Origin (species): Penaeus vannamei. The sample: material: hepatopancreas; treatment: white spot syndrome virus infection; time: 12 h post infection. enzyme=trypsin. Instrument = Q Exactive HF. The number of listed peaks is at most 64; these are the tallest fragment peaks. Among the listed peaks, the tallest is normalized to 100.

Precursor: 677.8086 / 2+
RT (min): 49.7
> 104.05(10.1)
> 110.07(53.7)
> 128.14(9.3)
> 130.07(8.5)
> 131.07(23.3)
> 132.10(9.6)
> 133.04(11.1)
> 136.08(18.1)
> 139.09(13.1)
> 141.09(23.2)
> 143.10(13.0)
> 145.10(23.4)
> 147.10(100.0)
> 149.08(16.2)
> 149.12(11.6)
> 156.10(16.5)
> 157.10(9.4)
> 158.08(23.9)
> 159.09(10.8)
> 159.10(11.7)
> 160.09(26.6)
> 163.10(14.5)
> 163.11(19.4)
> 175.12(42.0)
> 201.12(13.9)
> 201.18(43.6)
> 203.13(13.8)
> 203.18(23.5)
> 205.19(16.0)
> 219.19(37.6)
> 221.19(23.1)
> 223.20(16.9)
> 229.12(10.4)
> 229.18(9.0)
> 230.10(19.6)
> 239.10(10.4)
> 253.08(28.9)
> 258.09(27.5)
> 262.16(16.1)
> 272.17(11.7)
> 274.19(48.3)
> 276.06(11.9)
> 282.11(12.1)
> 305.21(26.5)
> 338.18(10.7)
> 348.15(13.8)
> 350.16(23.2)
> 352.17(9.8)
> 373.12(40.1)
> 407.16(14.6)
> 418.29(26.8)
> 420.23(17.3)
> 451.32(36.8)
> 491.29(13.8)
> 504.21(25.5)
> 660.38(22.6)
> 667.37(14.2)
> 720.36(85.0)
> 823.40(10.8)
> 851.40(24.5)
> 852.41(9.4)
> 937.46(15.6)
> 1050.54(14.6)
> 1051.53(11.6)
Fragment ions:
104.05: imm. M
132.10: y1
133.04: imm. C(cam)
159.09: imm. W
229.12: y2-H2O
407.16: y3
491.29: b1
504.21: y4
720.36: b3
823.40: a4
851.40: b4
Peptide call: (+304.21)-WNDMPC(+57.02)DL (65%)
Measured neutral mass: 1353.603 Da